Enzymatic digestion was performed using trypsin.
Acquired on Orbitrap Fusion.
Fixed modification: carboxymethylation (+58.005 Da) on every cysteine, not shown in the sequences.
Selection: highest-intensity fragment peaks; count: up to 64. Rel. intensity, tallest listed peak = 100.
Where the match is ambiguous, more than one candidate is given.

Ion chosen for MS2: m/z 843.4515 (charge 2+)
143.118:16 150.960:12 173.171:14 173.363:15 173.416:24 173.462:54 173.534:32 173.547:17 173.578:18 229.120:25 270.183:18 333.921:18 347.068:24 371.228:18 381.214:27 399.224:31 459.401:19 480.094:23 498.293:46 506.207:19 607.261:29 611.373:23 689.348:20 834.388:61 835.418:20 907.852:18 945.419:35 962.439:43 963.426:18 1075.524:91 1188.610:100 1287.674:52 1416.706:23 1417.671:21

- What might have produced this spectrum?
  GLVEVIIQNLTEDDK (secure)

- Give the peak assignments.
  m/z 506.207: y4
m/z 607.261: y5
m/z 834.388: y7
m/z 962.439: y8
m/z 1075.524: y9
m/z 1188.610: y10
m/z 1287.674: y11
m/z 1416.706: y12
m/z 270.183: b3
m/z 399.224: b4
m/z 498.293: b5
m/z 611.373: b6
m/z 945.419: y8-NH3
m/z 381.214: b4-H2O
m/z 143.118: a2
m/z 371.228: a4
m/z 229.120: internal VE

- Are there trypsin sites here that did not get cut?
  None.

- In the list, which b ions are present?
  b3, b4, b5 and b6.